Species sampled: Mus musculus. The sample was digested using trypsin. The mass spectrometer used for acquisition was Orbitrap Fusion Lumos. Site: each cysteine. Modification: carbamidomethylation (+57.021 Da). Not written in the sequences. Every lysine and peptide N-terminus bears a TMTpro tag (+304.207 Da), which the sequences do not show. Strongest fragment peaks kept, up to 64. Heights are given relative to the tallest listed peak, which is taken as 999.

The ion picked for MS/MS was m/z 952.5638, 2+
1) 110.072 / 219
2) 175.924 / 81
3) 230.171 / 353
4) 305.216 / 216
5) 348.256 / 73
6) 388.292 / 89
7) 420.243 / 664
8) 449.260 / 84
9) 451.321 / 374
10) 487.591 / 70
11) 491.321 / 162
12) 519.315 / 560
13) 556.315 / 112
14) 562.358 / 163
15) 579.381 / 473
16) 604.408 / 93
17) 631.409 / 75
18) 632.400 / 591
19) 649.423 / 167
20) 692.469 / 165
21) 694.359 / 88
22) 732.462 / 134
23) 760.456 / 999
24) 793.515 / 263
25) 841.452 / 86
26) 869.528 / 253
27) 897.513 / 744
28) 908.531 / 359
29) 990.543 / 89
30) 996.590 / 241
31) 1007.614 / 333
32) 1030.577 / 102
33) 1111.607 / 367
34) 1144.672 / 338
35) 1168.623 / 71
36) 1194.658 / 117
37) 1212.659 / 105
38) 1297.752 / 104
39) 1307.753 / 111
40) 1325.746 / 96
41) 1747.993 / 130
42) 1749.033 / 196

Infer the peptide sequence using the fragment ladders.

Precursor: m/z 952.5638; charge: 2+; neutral mass: 1903.113 Da.

From the C-terminus, the y series, with water plus one proton (19.018) as its origin:
y1 451.321: +432.303 = K(+304.21)
y2 579.381: +128.060 = Q
y3 692.469: +113.088 = L/I
y4 793.515: +101.046 = T
y5 908.531: +115.016 = D
y6 1007.614: +99.083 = V
y7 1144.672: +137.058 = H
From the last y ion to the intact peptide (MH+): 759.45 = residues left unassigned

b series, read from the N-terminus, beginning at a proton (1.007):
b1 420.243: +419.236 = D with the terminal +304.21
b2 519.315: +99.072 = V
b3 632.400: +113.085 = L/I
b4 760.456: +128.056 = Q
b5 897.513: +137.057 = H
b6 996.590: +99.077 = V
b7 1111.607: +115.017 = D
b8 1212.659: +101.052 = T
b9 1325.746: +113.087 = L/I
From the last b ion to the whole peptide (MH+, less water): 560.36 = a gap consistent with K(+304.21) + Q

The peptide DVLQHVDTIQK is the match, with a theoretical mass of 1903.102 Da. Caveat: nothing in these steps tells L from I.

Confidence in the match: near certain, 99%
Explained peaks: y1 +K 451.32, y2 +Q 579.38, y3 +I 692.47, y4 +T 793.52, y5 +D 908.53, y6 +V 1007.61, y7 +H 1144.67, b1 +D 420.24, b2 +V 519.32, b3 +L 632.40, b4 +Q 760.46, b5 +H 897.51, b5²⁺ 449.26, b6 +V 996.59, b7 +D 1111.61, b7²⁺ 556.32, b8 +T 1212.66, b9 +I 1325.75, y2-NH3 562.36, b8-H2O 1194.66, b9-H2O 1307.75, a2 491.32, a3 604.41, a4 732.46, a9 1297.75, Imm-H 110.07, tag ion 305.22